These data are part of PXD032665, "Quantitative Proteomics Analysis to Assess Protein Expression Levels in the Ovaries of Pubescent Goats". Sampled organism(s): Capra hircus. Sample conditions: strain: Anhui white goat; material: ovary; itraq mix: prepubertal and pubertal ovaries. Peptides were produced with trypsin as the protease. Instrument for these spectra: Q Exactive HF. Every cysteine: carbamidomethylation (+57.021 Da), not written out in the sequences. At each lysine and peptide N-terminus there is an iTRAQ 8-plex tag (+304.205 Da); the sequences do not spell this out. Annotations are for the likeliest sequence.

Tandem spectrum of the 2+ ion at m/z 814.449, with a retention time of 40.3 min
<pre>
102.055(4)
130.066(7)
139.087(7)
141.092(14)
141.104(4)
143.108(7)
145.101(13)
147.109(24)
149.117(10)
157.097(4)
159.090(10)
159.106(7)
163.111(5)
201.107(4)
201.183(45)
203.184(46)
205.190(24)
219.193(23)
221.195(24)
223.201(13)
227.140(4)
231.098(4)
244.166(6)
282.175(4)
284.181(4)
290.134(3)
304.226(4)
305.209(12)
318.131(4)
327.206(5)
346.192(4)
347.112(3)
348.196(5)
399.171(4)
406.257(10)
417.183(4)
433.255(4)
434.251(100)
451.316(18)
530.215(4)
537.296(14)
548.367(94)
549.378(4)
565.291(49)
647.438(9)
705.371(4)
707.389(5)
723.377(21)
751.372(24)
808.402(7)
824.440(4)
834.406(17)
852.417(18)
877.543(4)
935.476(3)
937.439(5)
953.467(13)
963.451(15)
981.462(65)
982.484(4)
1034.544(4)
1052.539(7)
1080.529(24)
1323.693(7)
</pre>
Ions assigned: 451.316 = y1+, 548.367 = y2+, 647.438 = y3+, 434.251 = b1+, 565.291 = b2+, 751.372 = b3+, 852.417 = b4+, 981.462 = b5+, 1080.529 = b6+, 834.406 = b4-H2O+, 963.451 = b5-H2O+, 406.257 = a1+, 537.296 = a2+, 723.377 = a3+, 953.467 = a5+, 1052.539 = a6+, 231.098 = int. TE, 102.055 = imm(E), 159.090 = imm(W), 305.209 = cleaved tag
Top hit: EMWTEVPK
Confidence: high
Bonds covered: 7 of 7
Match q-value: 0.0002
Organism: Capra hircus
Order not shown by the fragments: none